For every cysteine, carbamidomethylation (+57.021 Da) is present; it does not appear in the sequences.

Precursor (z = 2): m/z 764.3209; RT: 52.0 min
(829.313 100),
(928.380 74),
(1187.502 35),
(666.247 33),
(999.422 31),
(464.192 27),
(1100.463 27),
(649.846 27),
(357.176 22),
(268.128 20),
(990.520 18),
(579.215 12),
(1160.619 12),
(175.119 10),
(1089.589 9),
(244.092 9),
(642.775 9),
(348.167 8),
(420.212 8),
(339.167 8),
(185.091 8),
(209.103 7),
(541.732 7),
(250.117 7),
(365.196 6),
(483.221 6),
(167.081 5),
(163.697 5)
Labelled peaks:
167.08,int(PS-H2O)
175.12,y1
185.09,int(PS)
244.09,b3
357.18,int(APST)
464.19,y3
541.73,y9-H2O^2+
579.22,y4
642.78,y11^2+
666.25,y5
829.31,y6
928.38,y7
999.42,y8
1100.46,y9
1187.50,y10
Potential peptides:
1. GDAPSTAVYSDCER (0.99)
Modified residues: only the fixed ones | Theoretical neutral mass: 1526.6307 Da | Share of listed intensity explained: 74% | Bonds covered: 10 of 13 | From protein: DUF1643 domain-containing protein (SPO3838, Q5LLT3) | Location: 9-22 | Taxon: Ruegeria pomeroyi | Measured neutral mass: 1526.627 Da | Order taken from the database: G1-A3, C12-E13

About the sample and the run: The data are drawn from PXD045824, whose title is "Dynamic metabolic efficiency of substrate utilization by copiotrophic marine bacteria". Species in the dataset: Alteromonas macleodii and Ruegeria pomeroyi DSS-3. Experimental condition: strain: DSS-3; material: cells; medium: acetate. The proteins were cleaved with trypsin. Instrument: Orbitrap Fusion.